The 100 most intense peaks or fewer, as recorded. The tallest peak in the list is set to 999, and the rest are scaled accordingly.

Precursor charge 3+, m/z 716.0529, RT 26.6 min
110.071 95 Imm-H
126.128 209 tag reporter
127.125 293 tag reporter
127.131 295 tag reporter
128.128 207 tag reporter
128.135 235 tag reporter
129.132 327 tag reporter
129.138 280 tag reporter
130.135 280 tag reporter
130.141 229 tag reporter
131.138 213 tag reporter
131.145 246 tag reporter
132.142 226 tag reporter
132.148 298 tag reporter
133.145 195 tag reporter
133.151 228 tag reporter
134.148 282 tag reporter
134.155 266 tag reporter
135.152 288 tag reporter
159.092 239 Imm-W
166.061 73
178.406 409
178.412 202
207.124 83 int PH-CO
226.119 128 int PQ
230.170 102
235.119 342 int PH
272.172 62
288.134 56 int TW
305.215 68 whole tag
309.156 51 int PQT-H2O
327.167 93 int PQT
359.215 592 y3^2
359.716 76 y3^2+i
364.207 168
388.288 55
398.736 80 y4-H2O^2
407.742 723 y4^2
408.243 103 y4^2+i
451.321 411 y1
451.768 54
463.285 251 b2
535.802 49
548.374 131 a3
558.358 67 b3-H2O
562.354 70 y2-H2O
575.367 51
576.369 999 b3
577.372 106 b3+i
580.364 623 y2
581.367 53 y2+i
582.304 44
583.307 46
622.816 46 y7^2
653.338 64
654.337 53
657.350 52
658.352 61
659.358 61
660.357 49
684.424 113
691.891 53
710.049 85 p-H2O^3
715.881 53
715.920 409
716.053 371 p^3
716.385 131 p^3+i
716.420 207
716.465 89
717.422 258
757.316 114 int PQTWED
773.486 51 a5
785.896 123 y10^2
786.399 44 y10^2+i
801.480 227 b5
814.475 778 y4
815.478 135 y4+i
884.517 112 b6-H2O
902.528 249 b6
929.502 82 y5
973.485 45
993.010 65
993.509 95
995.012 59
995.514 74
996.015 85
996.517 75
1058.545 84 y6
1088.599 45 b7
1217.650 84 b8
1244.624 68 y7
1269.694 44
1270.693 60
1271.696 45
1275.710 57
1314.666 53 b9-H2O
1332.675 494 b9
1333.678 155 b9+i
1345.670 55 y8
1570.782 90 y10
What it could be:
#1 (tmtpro)-GTLPQTWEDPHEK(tmtpro)	99%
Modified residues: a TMTpro tag on the N-terminus and a TMTpro tag on K13 | Elemental formula: C84[13C]14H150N20[15N]4O29 | Calculated mass: 2145.1352 Da | Precursor error: +0.8 ppm | Bond coverage: 10 of 12 | From protein: Inorganic pyrophosphatase 2, mitochondrial (PPA2, Q9H2U2) | Taxon: Homo sapiens | Precursor neutral mass: 2145.137 Da | Peptide ends: one end was not made by the enzyme | Order not shown by the fragments: G1-T2, P4-Q5

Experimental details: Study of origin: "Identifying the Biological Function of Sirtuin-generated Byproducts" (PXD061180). Sample from Homo sapiens. The sample: strain: HCT116; material: cell lysate; extract: soluble fraction after 48-58 °C heat gradient; multiplexed treatments: water control, O-acetyl-ADP-ribose, ADP-ribose, nicotinamide, NAD, AMP (1 mM each). Proteins were proteolysed with trypsin. Fragmentation: HCD; instrument: Orbitrap Fusion Lumos.